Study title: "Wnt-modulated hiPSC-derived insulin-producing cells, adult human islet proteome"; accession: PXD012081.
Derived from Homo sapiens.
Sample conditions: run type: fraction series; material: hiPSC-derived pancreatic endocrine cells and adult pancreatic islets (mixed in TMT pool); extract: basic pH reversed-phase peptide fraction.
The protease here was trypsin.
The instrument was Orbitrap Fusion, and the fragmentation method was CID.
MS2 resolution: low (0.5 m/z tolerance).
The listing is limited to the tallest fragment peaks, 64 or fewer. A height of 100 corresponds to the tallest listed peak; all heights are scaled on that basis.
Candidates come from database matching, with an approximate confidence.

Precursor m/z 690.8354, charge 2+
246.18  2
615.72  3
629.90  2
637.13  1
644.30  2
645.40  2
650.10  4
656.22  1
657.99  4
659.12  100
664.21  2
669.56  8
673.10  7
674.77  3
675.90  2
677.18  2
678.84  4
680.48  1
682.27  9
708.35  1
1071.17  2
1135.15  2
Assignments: [(673.10, "b4"), (656.22, "b4-NH3"), (645.40, "a4")]
Sequence: (tmt)-LNSEGM(ox)EEAR, 60%